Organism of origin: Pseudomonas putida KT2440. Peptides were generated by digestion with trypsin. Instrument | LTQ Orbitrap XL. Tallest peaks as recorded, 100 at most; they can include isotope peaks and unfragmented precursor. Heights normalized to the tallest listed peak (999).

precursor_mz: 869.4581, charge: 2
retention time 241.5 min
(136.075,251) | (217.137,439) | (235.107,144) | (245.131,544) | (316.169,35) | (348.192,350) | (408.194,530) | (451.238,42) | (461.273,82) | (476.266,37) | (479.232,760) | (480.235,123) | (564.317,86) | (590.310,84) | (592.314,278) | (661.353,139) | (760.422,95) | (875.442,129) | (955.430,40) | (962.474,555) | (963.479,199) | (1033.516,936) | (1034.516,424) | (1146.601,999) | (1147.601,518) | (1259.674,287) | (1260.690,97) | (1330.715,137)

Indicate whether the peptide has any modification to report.
None to report.

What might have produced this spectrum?
MLYAIIASDVANSLEK - 99%

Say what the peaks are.
476.27 y4; 590.31 y5; 661.35 y6; 760.42 y7; 875.44 y8; 962.47 y9; 1033.52 y10; 1146.60 y11; 1259.67 y12; 1330.72 y13; 245.13 b2; 408.19 b3; 479.23 b4; 592.31 b5; 217.14 a2; 451.24 a4; 564.32 a5; 235.11 internal YA; 348.19 internal LYA; 461.27 internal LYAI; 136.08 Imm-Y; 480.24 b4 M+1; 963.48 y9 M+1; 1034.52 y10 M+1; 1147.60 y11 M+1

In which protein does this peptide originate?
Enzyme (yciI, Q88EG3), residues 12 to 27.

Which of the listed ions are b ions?
b2, b3, b4 and b5.